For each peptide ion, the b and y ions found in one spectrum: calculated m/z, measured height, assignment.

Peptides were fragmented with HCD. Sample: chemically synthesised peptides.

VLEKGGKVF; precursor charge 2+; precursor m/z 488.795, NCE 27
[166.086,609] = y1
[213.160,809] = b2
[265.155,330] = y2
[318.197,70] = y6²⁺
[342.202,260] = b3
[356.721,150] = b7²⁺
[382.719,380] = y7²⁺
[393.250,20] = y3
[406.255,999] = b8²⁺
[439.261,769] = y8²⁺
[450.271,40] = y4
[470.297,130] = b4
[507.293,380] = y5
[527.319,40] = b5
[584.340,50] = b6
[635.388,350] = y6
[712.435,509] = b7
[764.430,669] = y7
[811.504,230] = b8
[877.514,160] = y8

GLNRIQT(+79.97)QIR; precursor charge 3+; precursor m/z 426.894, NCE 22
[171.113,100] = b2
[175.119,30] = y1
[221.132,20] = b4²⁺
[277.674,10] = b5²⁺
[288.203,30] = y2
[341.703,30] = b6²⁺
[416.262,40] = y3
[432.210,10] = b7²⁺
[441.257,40] = b4
[497.763,80] = y7²⁺
[552.782,10] = b9²⁺
[554.341,30] = b5
[554.785,999] = y8²⁺
[597.276,20] = y4
[682.399,20] = b6
[725.334,10] = y5
[838.418,10] = y6

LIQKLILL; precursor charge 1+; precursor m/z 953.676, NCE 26
[227.175,30] = b2
[355.234,130] = b3
[483.329,200] = b4
[596.413,579] = b5
[599.449,80] = y5
[709.497,999] = b6
[727.508,70] = y6
[822.581,779] = b7

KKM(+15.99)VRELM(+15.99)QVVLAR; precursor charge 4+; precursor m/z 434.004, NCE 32
[129.102,250] = b2²⁺
[175.119,180] = y1
[180.124,20] = y3²⁺
[229.658,10] = y4²⁺
[246.156,130] = y2
[257.197,20] = b2
[301.181,20] = b7³⁺
[350.193,70] = b8³⁺
[359.240,579] = y3
[392.879,20] = b9³⁺
[394.726,10] = b6²⁺
[451.268,200] = b7²⁺
[458.309,999] = y4
[503.301,10] = b4
[520.298,20] = b13³⁺
[524.786,470] = b8²⁺
[535.637,30] = y13³⁺
[557.377,50] = y5
[588.815,390] = b9²⁺
[638.349,70] = b10²⁺
[685.436,20] = y6

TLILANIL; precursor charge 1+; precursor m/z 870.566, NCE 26
[215.139,190] = b2
[245.186,40] = y2
[328.223,529] = b3
[359.229,30] = y3
[430.266,60] = y4
[441.307,310] = b4
[512.344,350] = b5
[543.350,110] = y5
[626.387,729] = b6
[656.434,50] = y6
[739.471,999] = b7

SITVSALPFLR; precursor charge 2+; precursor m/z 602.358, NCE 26
[175.119,30] = y1
[201.123,330] = b2
[302.171,260] = b3
[401.239,50] = b4
[451.777,20] = y8²⁺
[488.271,90] = b5
[502.300,80] = y9²⁺
[532.324,410] = y4
[559.309,40] = b6
[645.408,260] = y5
[672.393,20] = b7
[716.445,529] = y6
[803.477,999] = y7
[902.546,250] = y8
[1003.594,340] = y9

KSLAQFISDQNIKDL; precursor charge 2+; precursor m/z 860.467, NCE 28
[216.134,60] = b2
[247.129,20] = y2
[329.218,80] = b3
[375.224,819] = y3
[400.255,170] = b4
[488.308,120] = y4
[495.766,20] = b9²⁺
[528.314,190] = b5
[559.796,50] = b10²⁺
[602.351,90] = y5
[616.817,210] = b11²⁺
[673.359,120] = b12²⁺
[675.382,190] = b6
[730.409,150] = y6
[737.407,40] = b13²⁺
[788.466,400] = b7
[794.920,999] = b14²⁺
[796.420,30] = y14²⁺
[845.436,70] = y7
[875.499,90] = b8
[932.468,300] = y8
[990.525,220] = b9
[1045.552,150] = y9
[1118.584,100] = b10
[1192.621,160] = y10
[1232.627,250] = b11
[1320.679,70] = y11
[1345.711,340] = b12
[1391.717,60] = y12
[1504.801,20] = y13
[1591.833,20] = y14

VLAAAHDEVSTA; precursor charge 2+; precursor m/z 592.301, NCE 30
[191.103,999] = y2
[213.160,659] = b2
[278.135,200] = y3
[284.197,120] = b3
[563.330,130] = b6
[678.357,130] = b7
[807.400,779] = b8
[900.406,90] = y9
[906.468,859] = b9
[971.443,460] = y10
[993.500,430] = b10
[1084.527,90] = y11

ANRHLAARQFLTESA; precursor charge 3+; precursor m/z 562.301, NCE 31
[177.087,380] = y2
[296.669,20] = b5²⁺
[332.188,20] = b6²⁺
[342.188,30] = b3
[407.177,10] = y4
[445.757,20] = b8²⁺
[479.247,30] = b4
[583.320,160] = b10²⁺
[639.863,320] = b11²⁺
[690.386,300] = b12²⁺
[754.908,999] = b13²⁺
[798.424,130] = b14²⁺
[807.429,20] = y14²⁺

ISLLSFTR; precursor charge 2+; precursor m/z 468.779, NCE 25
[175.119,30] = y1
[201.123,509] = b2
[276.167,40] = y2
[312.179,10] = y5²⁺
[314.207,240] = b3
[368.721,80] = y6²⁺
[412.237,20] = y7²⁺
[423.235,150] = y3
[427.292,40] = b4
[510.267,999] = y4
[623.351,779] = y5
[736.435,749] = y6
[823.467,749] = y7

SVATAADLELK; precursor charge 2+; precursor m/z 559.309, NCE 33
[147.113,110] = y1
[187.108,999] = b2
[258.145,230] = b3
[260.197,270] = y2
[359.193,40] = b4
[389.239,160] = y3
[430.740,20] = y8²⁺
[502.324,280] = y4
[617.350,210] = y5
[688.388,430] = y6
[759.425,519] = y7
[860.472,440] = y8
[931.509,889] = y9

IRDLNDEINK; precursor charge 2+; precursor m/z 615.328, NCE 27
[147.113,430] = y1
[261.156,649] = y2
[364.190,70] = b6²⁺
[374.240,150] = y3
[385.219,210] = b3
[428.712,80] = b7²⁺
[503.282,120] = y4
[727.373,519] = b6
[732.352,80] = y6
[845.436,80] = y7
[856.416,999] = b7
[969.500,859] = b8
[1083.543,430] = b9

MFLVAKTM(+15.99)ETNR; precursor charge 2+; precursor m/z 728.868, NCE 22
[175.119,180] = y1
[279.116,505] = b2
[390.210,156] = y3
[392.200,891] = b3
[483.737,144] = y8²⁺
[491.269,445] = b4
[533.271,541] = y9²⁺
[562.306,313] = b5
[589.814,746] = y10²⁺
[663.348,144] = y11²⁺
[666.288,169] = y5
[690.401,217] = b6
[767.335,939] = y6
[791.448,96] = b7
[895.430,578] = y7
[966.467,999] = y8
[1065.536,337] = y9
[1178.620,144] = y10
[1282.617,84] = b11

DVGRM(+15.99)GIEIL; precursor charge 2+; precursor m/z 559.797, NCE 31
[132.102,180] = y1
[215.103,70] = b2
[245.186,150] = y2
[373.187,50] = b7²⁺
[437.708,60] = b8²⁺
[632.282,60] = b6
[745.366,230] = b7
[874.409,999] = b8
[904.492,90] = y8
[987.493,150] = b9